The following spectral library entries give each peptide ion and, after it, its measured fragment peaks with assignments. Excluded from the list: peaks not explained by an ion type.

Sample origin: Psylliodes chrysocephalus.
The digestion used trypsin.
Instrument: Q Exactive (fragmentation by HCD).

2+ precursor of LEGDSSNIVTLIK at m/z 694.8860
```text
102.055, 6 imm. E
129.102, 9 y(1)-H2O
130.086, 9 y(1)-NH3
147.113, 20 y(1)
201.124, 4 internal VT
215.139, 100 a(2)
243.134, 68 b(2)
260.196, 11 y(2)
284.087, 5 internal EGD-H2O
300.155, 7 b(3)
302.099, 4 internal EGD
373.281, 8 y(3)
415.182, 6 b(4)
474.329, 21 y(4)
573.397, 18 y(5)
686.483, 6 y(6)
800.529, 8 y(7)
974.587, 15 y(9)
1089.619, 6 y(10)
1129.575, 5 b(11)
1146.637, 58 y(11)
1275.677, 11 y(12)
```
P(correct): 99%